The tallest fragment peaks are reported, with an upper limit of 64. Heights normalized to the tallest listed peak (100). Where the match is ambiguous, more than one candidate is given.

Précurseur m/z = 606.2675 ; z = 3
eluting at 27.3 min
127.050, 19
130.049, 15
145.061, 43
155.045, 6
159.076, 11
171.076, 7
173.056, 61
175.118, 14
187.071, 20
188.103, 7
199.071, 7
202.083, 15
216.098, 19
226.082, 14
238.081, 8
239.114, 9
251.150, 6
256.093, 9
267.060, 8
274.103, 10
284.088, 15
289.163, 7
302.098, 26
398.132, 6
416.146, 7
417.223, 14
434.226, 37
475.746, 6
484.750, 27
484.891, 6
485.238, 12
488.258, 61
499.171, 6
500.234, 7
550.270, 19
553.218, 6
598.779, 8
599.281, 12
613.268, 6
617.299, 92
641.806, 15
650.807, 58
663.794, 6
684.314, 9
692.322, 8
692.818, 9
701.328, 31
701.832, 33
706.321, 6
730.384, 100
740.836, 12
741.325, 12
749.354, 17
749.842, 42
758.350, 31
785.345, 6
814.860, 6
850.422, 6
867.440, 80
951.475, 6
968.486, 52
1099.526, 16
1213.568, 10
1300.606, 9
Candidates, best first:
- DGENTSNMTHLEAQNR, probability 99%
Theoretical neutral mass: 1815.7806 Da
Protein match: PDZ and LIM domain protein 1 (PDLIM1, O00151)
Specificity: one end was not made by the enzyme
Residues the ladder does not order: D1-G2
Ions assigned:
175.118 y1+
289.163 y2+
417.223 y3+
488.258 y4+
617.299 y5+
730.384 y6+
867.440 y7+
434.226 y7++
968.486 y8+
484.750 y8++
1099.526 y9+
550.270 y9++
1213.568 y10+
1300.606 y11+
650.807 y11++
701.328 y12++
758.350 y13++
173.056 b2+
302.098 b3+
416.146 b4+
599.281 y5-H2O+
850.422 y7-NH3+
951.475 y8-NH3+
475.746 y8-H2O++
598.779 y10-NH3++
641.806 y11-H2O++
692.322 y12-H2O++
692.818 y12-NH3++
749.354 y13-H2O++
749.842 y13-NH3++
155.045 b2-H2O+
284.088 b3-H2O+
398.132 b4-H2O+
499.171 b5-H2O+
145.061 a2+
274.103 a3+
159.076 int. GE-CO
187.071 int. GE
188.103 int. NT-CO
202.083 int. SN
216.098 int. NT
239.114 int. TH
251.150 int. HL
701.832 y12++ M+1

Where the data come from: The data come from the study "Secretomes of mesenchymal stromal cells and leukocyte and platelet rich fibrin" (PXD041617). organism=Homo sapiens. The study compares the secreted proteome of human bone marrow mesenchymal stromal cells with that of leukocyte- and platelet-rich fibrin, an established growth-factor therapy, in the context of wound healing and regeneration. Conditioned media from three donors per group were analysed by label-free quantitative proteomics, with an additional pooled sample per group. Sample details: material: L-PRF conditioned medium; extract: conditioned medium, 3 kDa ultrafiltration. Protease: trypsin. Note that the data were acquired on LTQ Orbitrap Elite with HCD fragmentation.